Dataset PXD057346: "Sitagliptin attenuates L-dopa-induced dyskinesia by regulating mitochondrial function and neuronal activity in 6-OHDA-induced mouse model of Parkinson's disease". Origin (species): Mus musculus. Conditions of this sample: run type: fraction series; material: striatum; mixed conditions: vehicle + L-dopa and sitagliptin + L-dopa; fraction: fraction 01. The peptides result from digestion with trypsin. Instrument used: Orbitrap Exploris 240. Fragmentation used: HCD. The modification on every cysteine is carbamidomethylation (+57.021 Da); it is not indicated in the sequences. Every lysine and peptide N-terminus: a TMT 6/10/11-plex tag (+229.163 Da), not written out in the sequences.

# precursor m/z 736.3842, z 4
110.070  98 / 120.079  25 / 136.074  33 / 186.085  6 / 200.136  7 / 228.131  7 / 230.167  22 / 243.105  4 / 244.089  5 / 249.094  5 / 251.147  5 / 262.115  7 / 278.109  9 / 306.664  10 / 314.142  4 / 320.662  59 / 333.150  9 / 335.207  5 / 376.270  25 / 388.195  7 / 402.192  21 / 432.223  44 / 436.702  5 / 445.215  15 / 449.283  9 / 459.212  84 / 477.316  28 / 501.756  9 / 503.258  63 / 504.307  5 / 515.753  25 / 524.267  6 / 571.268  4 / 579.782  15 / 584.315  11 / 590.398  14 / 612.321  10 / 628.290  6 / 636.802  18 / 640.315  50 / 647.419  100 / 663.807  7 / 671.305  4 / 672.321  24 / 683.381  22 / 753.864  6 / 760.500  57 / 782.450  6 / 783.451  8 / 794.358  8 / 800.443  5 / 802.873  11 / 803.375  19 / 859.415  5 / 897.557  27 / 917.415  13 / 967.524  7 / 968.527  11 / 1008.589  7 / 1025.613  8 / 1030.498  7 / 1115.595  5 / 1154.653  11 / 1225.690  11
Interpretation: SN[Deamidated]AHYNLQNAFNLAEQHLGLTK
Match confidence: 0.98
Mods: deamidation on N2 | Monoisotopic mass: 2941.5452 Da | Precursor error: -12.7 ppm | Share of listed intensity explained: 88% | Bond coverage: 19 of 21 | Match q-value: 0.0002 | Precursor neutral mass: 2941.508 Da
Fragment matches: 110.070 [imm H], 120.079 [imm F], 136.074 [imm Y], 186.085 [internal NA], 200.136 [internal NL-CO], 228.131 [internal NL], 230.167 [tag ion], 243.105 [internal QN], 251.147 [internal HL], 262.115 [internal FN], 278.109 [internal YN], 314.142 [internal QNA], 320.662 [b4++], 333.150 [internal NAF], 376.270 [y1], 402.192 [b5++], 432.223 [b2], 449.283 [y6++], 459.212 [b6++], 477.316 [y2], 503.258 [b3], 504.307 [y7-H2O++], 515.753 [b7++], 571.268 [b8-NH3++], 579.782 [b8++], 590.398 [y3], 612.321 [a4], 628.290 [b9-NH3++], 636.802 [b9++], 640.315 [b4], 647.419 [y4], 663.807 [b10-NH3++], 672.321 [b10++], 760.500 [y5], 794.358 [b12-NH3++], 800.443 [y12++], 802.873 [b12++], 803.375 [b5], 859.415 [b13++], 897.557 [y6], 917.415 [b6], 1008.589 [y7-NH3], 1025.613 [y7], 1030.498 [b7], 1154.653 [y8], 1225.690 [y9]